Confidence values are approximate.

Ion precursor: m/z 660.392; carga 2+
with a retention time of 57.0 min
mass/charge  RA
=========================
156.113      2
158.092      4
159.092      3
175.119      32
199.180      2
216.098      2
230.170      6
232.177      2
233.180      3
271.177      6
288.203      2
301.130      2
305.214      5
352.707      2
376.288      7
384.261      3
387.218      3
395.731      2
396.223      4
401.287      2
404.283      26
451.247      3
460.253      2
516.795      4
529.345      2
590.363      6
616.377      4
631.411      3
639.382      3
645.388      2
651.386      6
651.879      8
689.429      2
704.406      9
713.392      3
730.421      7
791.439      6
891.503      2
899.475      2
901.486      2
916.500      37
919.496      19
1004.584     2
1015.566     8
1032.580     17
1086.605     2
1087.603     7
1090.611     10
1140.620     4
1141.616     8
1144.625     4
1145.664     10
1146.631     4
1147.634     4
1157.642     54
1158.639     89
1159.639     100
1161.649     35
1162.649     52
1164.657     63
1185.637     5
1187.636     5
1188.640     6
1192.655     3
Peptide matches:
1. [+304.2071]-VWNSQLIR (almost certain)
PTMs: a TMTpro tag on the N-terminus
Bond coverage: 7 of 7
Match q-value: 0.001
Order taken from the database: none
Matched peaks:
* 158.09 = y1-NH3
* 159.09 = immonium W
* 175.12 = y1
* 271.18 = y2-NH3
* 288.20 = y2
* 305.21 = tag ion
* 376.29 = a1
* 384.26 = y3-NH3
* 401.29 = y3
* 404.28 = b1
* 529.35 = y4
* 590.36 = b2
* 616.38 = y5
* 651.39 = parent-H2O++
* 651.88 = parent-NH3++
* 704.41 = b3
* 713.39 = y6-NH3
* 730.42 = y6
* 791.44 = b4
* 891.50 = a5
* 899.48 = y7-NH3
* 901.49 = b5-H2O
* 916.50 = y7
* 919.50 = b5
* 1004.58 = a6
* 1032.58 = b6
* 1145.66 = b7

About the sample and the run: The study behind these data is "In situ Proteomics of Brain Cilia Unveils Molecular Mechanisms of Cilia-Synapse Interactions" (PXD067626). The specimen is from Mus musculus. The sample: extract: streptavidin-enriched biotinylated proteins; fraction: fraction 11. Digestion protease: trypsin. MS/MS fragmentation: HCD.